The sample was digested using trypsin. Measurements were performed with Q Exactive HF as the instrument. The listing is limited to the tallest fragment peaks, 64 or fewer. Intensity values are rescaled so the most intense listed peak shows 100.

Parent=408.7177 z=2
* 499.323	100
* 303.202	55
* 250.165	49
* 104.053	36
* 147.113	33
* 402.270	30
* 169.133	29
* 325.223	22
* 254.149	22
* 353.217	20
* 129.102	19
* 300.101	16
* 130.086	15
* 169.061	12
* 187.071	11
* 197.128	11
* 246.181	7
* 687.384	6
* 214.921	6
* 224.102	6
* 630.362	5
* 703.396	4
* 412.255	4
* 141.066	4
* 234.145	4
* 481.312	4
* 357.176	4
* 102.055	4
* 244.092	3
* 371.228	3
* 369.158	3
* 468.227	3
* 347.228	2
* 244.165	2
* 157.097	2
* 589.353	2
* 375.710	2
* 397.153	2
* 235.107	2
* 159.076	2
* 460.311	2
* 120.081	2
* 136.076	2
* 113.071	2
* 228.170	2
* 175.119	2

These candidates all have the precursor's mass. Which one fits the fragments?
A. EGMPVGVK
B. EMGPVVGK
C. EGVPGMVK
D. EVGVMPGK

Answer: A
Tally of matched b and y ions: 9 for A, 6 for B, 5 for C and 2 for D.

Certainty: near certain
Labelled peaks: 102.055 [a1] | 104.053 [M immonium] | 129.102 [y1-H2O] | 130.086 [y1-NH3] | 147.113 [y1] | 157.097 [internal VG] | 159.076 [a2] | 169.061 [b2-H2O] | 169.133 [internal PV-CO] | 187.071 [b2] | 197.128 [internal PV] | 228.170 [y2-H2O] | 246.181 [y2] | 250.165 [y5 2+] | 254.149 [internal PVG] | 300.101 [b3-H2O] | 303.202 [y3] | 353.217 [internal PVGV] | 397.153 [b4-H2O] | 402.270 [y4] | 499.323 [y5] | 630.362 [y6] | 687.384 [y7]